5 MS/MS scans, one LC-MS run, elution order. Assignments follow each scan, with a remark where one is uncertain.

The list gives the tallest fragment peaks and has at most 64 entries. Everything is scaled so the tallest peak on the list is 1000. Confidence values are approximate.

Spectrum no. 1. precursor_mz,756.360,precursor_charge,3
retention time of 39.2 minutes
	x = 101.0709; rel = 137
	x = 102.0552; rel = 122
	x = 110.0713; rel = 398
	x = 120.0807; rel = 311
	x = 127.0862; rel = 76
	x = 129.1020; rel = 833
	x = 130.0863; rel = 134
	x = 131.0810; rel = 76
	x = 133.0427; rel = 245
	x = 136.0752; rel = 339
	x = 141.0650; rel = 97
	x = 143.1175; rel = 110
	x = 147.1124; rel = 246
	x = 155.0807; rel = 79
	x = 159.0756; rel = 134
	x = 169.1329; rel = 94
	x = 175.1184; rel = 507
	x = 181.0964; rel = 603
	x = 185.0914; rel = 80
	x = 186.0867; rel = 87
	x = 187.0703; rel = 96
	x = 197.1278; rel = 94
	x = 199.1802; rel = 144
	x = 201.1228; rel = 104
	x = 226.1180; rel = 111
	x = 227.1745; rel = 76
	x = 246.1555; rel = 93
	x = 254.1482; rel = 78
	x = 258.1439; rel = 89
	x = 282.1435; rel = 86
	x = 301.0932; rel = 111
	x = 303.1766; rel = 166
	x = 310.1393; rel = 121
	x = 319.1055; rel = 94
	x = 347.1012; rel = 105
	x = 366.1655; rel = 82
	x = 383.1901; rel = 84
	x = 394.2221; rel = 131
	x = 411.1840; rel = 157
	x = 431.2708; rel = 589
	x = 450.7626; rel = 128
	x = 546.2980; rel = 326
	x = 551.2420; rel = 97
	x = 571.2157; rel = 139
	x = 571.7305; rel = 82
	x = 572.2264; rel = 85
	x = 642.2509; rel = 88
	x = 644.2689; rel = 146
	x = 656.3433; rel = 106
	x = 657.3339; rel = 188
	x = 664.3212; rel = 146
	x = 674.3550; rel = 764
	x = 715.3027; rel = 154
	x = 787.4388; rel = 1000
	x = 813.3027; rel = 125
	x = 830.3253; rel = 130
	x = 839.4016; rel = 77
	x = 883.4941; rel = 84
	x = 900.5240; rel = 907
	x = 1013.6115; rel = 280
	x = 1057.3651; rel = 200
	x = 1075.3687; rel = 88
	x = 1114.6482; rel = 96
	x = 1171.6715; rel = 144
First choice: [+42.0106]-M[+15.9949]LGETC[+57.0215]ADC[+57.0215]GTILLQDKQR (probable)
Formula: C91H155N27O34S3
Calculated monoisotopic mass: 2266.0392 Da
Species: Homo sapiens
Peak identities: 101.0709 [Q immonium] | 102.0552 [E immonium] | 131.0810 [GT-CO internal] | 133.0427 [C(cam) immonium] | 141.0650 [GT-H2O internal] | 159.0756 [GT internal] | 175.1184 [y1] | 187.0703 [GE internal] | 199.1802 [IL-CO internal] | 227.1745 [IL internal] | 301.0932 [C[+57.0215]GT-H2O internal] | 303.1766 [y2] | 319.1055 [C[+57.0215]GT internal] | 347.1012 [C[+57.0215]AD internal] | 394.2221 [y6++] | 431.2708 [y3] | 450.7626 [y7++] | 546.2980 [y4] | 656.3433 [y5-H2O] | 657.3339 [y5-NH3] | 674.3550 [y5] | 787.4388 [y6] | 839.4016 [y14++] | 883.4941 [y7-NH3] | 900.5240 [y7] | 1013.6115 [y8] | 1114.6482 [y9] | 1171.6715 [y10]

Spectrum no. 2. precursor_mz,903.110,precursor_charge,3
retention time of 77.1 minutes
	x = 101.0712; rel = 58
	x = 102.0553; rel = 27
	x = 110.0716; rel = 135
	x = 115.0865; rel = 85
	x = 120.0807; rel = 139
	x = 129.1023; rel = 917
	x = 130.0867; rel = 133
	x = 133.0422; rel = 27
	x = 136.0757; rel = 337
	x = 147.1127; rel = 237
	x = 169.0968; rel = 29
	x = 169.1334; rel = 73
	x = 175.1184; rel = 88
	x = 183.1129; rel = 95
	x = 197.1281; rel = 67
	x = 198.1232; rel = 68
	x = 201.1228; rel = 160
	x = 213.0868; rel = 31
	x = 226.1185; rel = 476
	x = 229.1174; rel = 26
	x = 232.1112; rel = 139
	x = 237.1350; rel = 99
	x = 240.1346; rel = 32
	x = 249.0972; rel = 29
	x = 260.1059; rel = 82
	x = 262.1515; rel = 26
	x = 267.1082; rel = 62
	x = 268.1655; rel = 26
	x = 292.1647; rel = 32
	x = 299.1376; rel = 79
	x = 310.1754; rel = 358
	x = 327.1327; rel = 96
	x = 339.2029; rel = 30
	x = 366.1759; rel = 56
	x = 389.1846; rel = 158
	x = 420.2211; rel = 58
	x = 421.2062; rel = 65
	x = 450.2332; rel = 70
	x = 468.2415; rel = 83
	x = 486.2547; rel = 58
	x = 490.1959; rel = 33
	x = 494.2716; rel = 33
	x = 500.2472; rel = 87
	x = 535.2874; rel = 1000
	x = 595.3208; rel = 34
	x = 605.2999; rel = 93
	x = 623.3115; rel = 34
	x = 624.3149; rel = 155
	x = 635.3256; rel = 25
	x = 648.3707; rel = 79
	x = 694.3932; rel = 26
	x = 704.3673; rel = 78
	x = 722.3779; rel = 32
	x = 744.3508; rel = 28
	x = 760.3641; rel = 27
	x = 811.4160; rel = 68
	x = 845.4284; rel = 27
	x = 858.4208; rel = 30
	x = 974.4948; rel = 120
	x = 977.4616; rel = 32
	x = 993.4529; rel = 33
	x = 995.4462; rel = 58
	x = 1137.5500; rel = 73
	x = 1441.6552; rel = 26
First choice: EVKEHVGTDQFGNKYYYIPQYK selected as M+1 (possible); else EVKEHVGTDQFGN[+0.9840]KYYYIPQYK (unlikely); else EVKEHVGTDQ[+0.9840]FGNKYYYIPQYK (unlikely)
Species: Homo sapiens
Peak identities (first sequence): 101.0712 [Q immonium] | 102.0553 [a1] | 110.0716 [H immonium] | 120.0807 [F immonium] | 129.1023 [y1-H2O] | 130.0867 [y1-NH3] | 136.0757 [Y immonium] | 147.1127 [y1] | 198.1232 [PQ-CO internal] | 201.1228 [a2] | 226.1185 [PQ internal] | 229.1174 [b2] | 237.1350 [HV internal] | 249.0972 [EH-H2O internal] | 267.1082 [EH internal] | 292.1647 [y2-H2O] | 299.1376 [YY-CO internal] | 310.1754 [y2] | 327.1327 [YY internal] | 339.2029 [b3-H2O] | 366.1759 [EHV internal] | 420.2211 [y3-H2O] | 421.2062 [y3-NH3] | 468.2415 [b4-H2O] | 486.2547 [b4] | 490.1959 [YYY internal] | 494.2716 [VKEH internal] | 535.2874 [y4] | 595.3208 [a5] | 605.2999 [b5-H2O] | 623.3115 [b5] | 624.3149 [b5 13C] | 648.3707 [y5] | 704.3673 [b6-H2O] | 722.3779 [b6] | 974.4948 [y7] | 977.4616 [b9-H2O] | 1137.5500 [y8] | 1441.6552 [b13]

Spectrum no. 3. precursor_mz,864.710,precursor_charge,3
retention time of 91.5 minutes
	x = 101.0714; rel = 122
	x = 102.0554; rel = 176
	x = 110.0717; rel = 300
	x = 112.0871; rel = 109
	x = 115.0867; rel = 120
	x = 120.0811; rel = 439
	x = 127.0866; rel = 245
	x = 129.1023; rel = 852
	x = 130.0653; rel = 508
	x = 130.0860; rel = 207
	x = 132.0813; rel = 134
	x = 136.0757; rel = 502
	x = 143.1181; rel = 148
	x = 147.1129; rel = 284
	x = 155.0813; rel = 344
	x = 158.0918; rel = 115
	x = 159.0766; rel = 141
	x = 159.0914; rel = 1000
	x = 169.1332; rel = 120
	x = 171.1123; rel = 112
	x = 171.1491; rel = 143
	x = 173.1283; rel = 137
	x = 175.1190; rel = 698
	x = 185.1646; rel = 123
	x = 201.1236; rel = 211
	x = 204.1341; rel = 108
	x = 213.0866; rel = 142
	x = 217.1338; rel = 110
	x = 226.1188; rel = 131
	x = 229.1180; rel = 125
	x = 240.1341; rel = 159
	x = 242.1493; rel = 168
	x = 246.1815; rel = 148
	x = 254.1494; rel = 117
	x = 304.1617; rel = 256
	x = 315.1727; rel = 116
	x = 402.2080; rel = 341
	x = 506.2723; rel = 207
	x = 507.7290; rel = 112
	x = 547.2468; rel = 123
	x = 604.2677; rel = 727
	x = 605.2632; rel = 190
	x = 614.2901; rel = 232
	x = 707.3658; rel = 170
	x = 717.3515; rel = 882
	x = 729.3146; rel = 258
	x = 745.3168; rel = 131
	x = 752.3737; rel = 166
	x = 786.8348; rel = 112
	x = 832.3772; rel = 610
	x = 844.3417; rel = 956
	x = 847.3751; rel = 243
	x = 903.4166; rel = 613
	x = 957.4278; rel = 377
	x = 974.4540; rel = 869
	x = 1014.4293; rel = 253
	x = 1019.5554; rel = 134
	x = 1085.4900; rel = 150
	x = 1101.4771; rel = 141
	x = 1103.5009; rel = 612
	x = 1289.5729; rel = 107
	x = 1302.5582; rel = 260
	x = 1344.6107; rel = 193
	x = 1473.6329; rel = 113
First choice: RSASPDDDLGSSNWEAADLGNEER selected as M+1 (likely); else RSASPDDDLGSSN[+0.9840]WEAADLGNEER (unlikely)
Deamidation and a 13C precursor both add about 1 Da.
Species: Homo sapiens
Peak identities (first sequence): 102.0554 [E immonium] | 112.0871 [R-NH3 immonium] | 143.1181 [LG-CO internal] | 158.0918 [b3++] | 159.0766 [SA internal] | 159.0914 [W immonium] | 171.1123 [LG internal] | 175.1190 [y1] | 201.1236 [DL-CO internal] | 213.0866 [PD internal] | 229.1180 [DL internal] | 304.1617 [y2] | 315.1727 [b3] | 402.2080 [b4] | 507.7290 [b10++] | 547.2468 [y4] | 604.2677 [y5] | 614.2901 [b6] | 717.3515 [y6] | 729.3146 [b7] | 832.3772 [y7] | 844.3417 [b8] | 903.4166 [y8] | 957.4278 [b9] | 974.4540 [y9] | 1085.4900 [y10-H2O] | 1101.4771 [b11] | 1103.5009 [y10] | 1289.5729 [y11] | 1302.5582 [b13] | 1473.6329 [y13-NH3]

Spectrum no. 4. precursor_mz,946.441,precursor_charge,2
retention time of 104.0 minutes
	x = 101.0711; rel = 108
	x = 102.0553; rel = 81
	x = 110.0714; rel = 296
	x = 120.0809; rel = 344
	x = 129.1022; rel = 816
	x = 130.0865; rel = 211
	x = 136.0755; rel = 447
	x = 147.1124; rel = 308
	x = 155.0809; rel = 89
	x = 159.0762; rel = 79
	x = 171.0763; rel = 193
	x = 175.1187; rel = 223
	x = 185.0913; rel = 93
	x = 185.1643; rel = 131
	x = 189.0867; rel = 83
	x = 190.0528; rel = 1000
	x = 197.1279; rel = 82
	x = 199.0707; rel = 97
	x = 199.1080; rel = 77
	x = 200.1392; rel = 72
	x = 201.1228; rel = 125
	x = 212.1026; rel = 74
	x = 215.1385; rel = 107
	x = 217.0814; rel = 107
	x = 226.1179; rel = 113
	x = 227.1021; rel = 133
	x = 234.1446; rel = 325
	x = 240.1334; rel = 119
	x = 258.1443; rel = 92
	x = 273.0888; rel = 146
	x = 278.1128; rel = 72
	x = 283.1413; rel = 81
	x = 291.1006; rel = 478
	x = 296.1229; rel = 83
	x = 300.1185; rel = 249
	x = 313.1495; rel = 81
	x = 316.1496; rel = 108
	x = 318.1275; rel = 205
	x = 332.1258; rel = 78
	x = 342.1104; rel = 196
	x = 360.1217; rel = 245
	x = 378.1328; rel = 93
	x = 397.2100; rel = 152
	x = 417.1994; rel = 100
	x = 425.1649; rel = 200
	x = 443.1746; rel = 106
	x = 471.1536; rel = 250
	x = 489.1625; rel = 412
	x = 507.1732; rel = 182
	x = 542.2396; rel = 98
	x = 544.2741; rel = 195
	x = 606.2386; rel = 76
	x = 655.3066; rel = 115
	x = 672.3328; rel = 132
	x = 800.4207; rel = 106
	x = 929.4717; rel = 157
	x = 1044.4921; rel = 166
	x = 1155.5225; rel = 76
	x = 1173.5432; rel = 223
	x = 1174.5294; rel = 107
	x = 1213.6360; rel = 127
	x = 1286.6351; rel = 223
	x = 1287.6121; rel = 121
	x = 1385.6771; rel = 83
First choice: [+42.0106]-M[+15.9949]TSEVIEDEKQFYSK (confident)
Formula: C82H126N18O31S
Calculated monoisotopic mass: 1890.8557 Da
Species: Homo sapiens
Peak identities: 101.0711 [Q immonium] | 102.0553 [E immonium] | 120.0809 [F immonium] | 129.1022 [y1-H2O] | 130.0865 [y1-NH3] | 136.0755 [Y immonium] | 147.1124 [y1] | 171.0763 [TS-H2O internal] | 189.0867 [TS internal] | 190.0528 [b1] | 199.0707 [SE-H2O internal] | 217.0814 [SE internal] | 227.1021 [b2-CH4SO] | 234.1446 [y2] | 240.1334 [EK-H2O internal] | 258.1443 [EK internal] | 273.0888 [b2-H2O] | 291.1006 [b2] | 300.1185 [TSE-H2O internal] | 316.1496 [SEV internal] | 318.1275 [TSE internal] | 360.1217 [b3-H2O] | 378.1328 [b3] | 397.2100 [y3] | 417.1994 [TSEV internal] | 443.1746 [b4-CH4SO] | 489.1625 [b4-H2O] | 507.1732 [b4] | 544.2741 [y4] | 606.2386 [b5] | 655.3066 [y5-NH3] | 672.3328 [y5] | 800.4207 [y6] | 929.4717 [y7] | 1044.4921 [y8] | 1155.5225 [y9-H2O] | 1173.5432 [y9] | 1286.6351 [y10] | 1385.6771 [y11]

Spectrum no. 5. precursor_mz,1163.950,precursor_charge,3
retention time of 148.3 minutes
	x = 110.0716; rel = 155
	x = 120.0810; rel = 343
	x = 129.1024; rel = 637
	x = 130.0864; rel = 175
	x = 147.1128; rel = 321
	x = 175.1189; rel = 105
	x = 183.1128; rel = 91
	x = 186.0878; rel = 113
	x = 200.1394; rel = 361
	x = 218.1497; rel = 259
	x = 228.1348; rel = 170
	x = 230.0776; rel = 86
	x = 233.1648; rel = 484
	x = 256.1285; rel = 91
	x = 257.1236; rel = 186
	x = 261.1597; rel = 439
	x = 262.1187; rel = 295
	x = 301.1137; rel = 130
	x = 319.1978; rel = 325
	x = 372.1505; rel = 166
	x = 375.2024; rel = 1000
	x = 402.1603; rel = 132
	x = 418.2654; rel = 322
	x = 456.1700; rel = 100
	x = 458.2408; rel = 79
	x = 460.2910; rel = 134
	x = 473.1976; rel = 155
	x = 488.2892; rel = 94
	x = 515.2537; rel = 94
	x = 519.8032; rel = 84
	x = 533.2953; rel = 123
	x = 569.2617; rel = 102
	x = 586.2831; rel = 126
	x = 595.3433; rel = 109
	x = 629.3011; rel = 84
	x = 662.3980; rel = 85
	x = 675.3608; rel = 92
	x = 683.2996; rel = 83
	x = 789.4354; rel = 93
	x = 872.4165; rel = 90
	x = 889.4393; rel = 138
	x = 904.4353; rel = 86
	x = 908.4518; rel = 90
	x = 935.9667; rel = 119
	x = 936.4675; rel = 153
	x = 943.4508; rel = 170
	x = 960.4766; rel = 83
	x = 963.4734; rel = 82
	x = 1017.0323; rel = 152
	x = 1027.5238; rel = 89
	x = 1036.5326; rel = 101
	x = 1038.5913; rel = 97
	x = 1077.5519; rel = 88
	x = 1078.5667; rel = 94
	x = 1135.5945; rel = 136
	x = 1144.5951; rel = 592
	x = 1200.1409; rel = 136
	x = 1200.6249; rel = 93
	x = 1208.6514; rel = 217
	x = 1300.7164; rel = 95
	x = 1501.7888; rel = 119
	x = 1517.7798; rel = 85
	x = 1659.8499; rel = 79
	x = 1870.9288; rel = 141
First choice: IFNITDNAAIKPGTPLYAAHFRPGQYVDVTAK selected as M+1 (probable)
Formula: C161H246N42O45
Calculated monoisotopic mass: 3487.8252 Da
Species: Homo sapiens
Peak identities: 110.0716 [H immonium] | 120.0810 [F immonium] | 129.1024 [y1-H2O] | 130.0864 [y1-NH3] | 147.1128 [y1] | 186.0878 [NA internal] | 200.1394 [y2-H2O] | 218.1497 [y2] | 228.1348 [NI internal] | 230.0776 [DN internal] | 233.1648 [a2] | 256.1285 [PGT internal] | 257.1236 [NAA internal] | 261.1597 [b2] | 262.1187 [FN internal] | 301.1137 [DNA internal] | 319.1978 [y3] | 372.1505 [DNAA internal] | 375.2024 [b3] | 402.1603 [TDNA internal] | 418.2654 [y4] | 460.2910 [a4] | 488.2892 [b4] | 533.2953 [y5] | 872.4165 [b8-NH3] | 889.4393 [b8] | 943.4508 [b9-NH3] | 960.4766 [b9] | 963.4734 [y9-NH3] | 1017.0323 [y18++] | 1077.5519 [y10] | 1135.5945 [y21-H2O++] | 1144.5951 [y21++] | 1208.6514 [y22++] | 1517.7798 [y13] | 1659.8499 [y15]

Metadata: Species sampled: Homo sapiens. Recorded for this sample: strain: ZR-75-1; material: cultured breast cancer cells; health: breast carcinoma cell line; method: label-free LC-MS/MS, Q Exactive. Proteins were cut into peptides with trypsin. The fragmentation method was HCD.